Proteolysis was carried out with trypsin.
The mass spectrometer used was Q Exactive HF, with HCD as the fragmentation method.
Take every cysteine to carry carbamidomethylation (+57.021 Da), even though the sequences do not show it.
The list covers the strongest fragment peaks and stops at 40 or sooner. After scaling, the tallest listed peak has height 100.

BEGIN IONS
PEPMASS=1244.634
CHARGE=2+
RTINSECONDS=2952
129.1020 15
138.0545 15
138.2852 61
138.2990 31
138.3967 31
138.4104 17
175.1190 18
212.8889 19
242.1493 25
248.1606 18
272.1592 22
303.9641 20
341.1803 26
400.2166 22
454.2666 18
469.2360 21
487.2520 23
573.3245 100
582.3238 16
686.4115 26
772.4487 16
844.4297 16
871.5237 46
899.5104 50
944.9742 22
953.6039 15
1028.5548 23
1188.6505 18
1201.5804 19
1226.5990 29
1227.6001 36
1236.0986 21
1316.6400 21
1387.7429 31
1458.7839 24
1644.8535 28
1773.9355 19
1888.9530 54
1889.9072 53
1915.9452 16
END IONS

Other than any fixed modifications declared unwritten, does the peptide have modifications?
Affirmative: deamidation on N7.

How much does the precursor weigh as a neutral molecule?
2487.253 Da, where the mass equals 2 times (m/z − 1.00728).

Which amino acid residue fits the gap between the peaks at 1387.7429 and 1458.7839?
Spacing 71.0410 -> alanine (A), residue mass 71.0371.

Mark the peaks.
248.1606 y2, 573.3245 y5, 686.4115 y6, 871.5237 y8, 1188.6505 y11, 1387.7429 y13, 1458.7839 y14, 1644.8535 y15, 1773.9355 y16, 1888.9530 y17, 944.9742 y17++, 272.1592 b3, 400.2166 b4, 487.2520 b5, 1915.9452 b18, 129.1020 y1-H2O, 469.2360 b5-H2O, 582.3238 b6-H2O, 242.1493 internal LQ

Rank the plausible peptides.
SALQSIN[Deamidated]EWAAQTTDGKLPEVTK [strong, 95%]

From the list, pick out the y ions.
y2, y5, y6, y8, y11, y13, y14, y15, y16 and y17.

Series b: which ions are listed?
b3, b4, b5 and b18.

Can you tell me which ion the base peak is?
The ion at m/z 573.3245 is y5, corresponding to the last 5 residues (PEVTK), charge 1+.